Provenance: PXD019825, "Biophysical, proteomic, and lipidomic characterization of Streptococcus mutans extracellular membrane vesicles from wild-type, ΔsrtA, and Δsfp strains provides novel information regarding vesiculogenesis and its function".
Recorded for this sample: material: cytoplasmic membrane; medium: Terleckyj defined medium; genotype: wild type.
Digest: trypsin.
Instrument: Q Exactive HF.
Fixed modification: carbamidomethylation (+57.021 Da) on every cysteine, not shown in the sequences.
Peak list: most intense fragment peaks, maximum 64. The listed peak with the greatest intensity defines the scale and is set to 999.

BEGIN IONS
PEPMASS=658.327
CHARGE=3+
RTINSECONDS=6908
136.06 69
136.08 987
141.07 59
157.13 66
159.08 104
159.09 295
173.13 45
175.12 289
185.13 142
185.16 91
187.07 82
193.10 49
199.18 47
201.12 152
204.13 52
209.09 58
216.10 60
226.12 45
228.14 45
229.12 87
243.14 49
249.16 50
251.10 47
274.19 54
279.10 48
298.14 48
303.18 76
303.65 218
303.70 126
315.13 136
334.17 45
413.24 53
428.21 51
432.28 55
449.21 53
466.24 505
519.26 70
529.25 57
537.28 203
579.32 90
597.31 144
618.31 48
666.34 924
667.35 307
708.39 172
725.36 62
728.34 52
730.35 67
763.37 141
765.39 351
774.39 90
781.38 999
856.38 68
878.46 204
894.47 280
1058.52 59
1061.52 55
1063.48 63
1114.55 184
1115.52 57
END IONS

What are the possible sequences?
{"SGLWNTSLGYIDSLYQR": 0.90}

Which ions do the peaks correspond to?
ion	m/z
imm. Y	136.08
imm. W	159.09
internal SL-CO	173.13
y1+	175.12
internal SL	201.12
internal NT	216.10
internal ID	229.12
y2+	303.18
internal LGY	334.17
y3-NH3+	449.21
y3+	466.24
y4+	579.32
b7-H2O+	728.34
y6-H2O+	763.37
y13++	765.39
y6+	781.38
y7+	894.47
y9+	1114.55

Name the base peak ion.
The peak at m/z 781.38 comes from y6+, that is, the last 6 residues (DSLYQR), charge 1+.

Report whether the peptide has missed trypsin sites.
Missed cleavages: none.

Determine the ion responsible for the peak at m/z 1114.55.
Assignment for m/z 1114.55: y9+, i.e. the last 9 residues (GYIDSLYQR), charge 1+.

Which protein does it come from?
Aminotransferase class III-fold pyridoxal phosphate-dependent enzyme (IGS65_005980, A0AAX1K179), residues 42 to 58.